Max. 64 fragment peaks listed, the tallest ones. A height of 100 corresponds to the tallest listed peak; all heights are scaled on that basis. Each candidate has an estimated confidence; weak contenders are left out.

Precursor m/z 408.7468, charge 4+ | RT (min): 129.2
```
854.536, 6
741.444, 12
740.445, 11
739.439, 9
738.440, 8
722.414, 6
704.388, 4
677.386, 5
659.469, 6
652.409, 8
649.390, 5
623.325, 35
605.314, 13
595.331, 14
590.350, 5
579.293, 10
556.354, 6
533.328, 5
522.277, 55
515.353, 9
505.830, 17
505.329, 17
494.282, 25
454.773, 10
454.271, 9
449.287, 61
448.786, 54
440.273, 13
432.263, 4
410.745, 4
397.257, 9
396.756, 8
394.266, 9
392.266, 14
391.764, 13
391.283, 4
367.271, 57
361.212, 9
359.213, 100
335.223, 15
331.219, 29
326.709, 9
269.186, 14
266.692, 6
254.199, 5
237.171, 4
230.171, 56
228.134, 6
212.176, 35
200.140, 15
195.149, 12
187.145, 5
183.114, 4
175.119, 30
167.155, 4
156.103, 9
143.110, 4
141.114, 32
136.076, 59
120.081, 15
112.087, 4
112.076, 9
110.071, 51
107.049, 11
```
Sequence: [TMT6plex]-EYTINIHK[TMT6plex]R - 99%
Formula: C68[13C]8H124N18[15N]2O19; Monoisotopic mass: 1630.9561 Da; Bond coverage: 8 of 8; Taxon: Mus musculus; Order not shown by the fragments: none
Fragment assignments: {"110.07": "immonium H", "112.09": "immonium R-NH3", "136.08": "immonium Y", "175.12": "y1", "200.14": "int(IN-CO)", "228.13": "int(IN)", "230.17": "intact tag", "266.69": "y2++", "326.71": "y3-NH3++", "331.22": "a1", "335.22": "y3++", "359.21": "b1", "391.76": "y4++", "440.27": "y5-NH3++", "448.79": "y5++", "449.29": "y5++ isotope", "494.28": "a2", "505.33": "y6++", "505.83": "y6++ isotope", "515.35": "y2-NH3", "522.28": "b2", "595.33": "a3", "605.31": "b3-H2O", "623.33": "b3", "652.41": "y3-NH3"}

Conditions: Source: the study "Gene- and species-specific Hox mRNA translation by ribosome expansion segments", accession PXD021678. The sample material stems from Mus musculus. The sample: strain: C3H/10T1/2; material: cell lysate; extract: 4xS1m aptamer RNA pulldown, RNase A eluate. The protease used was trypsin. Tandem mass spectra were obtained on LTQ Orbitrap Elite by means of HCD fragmentation.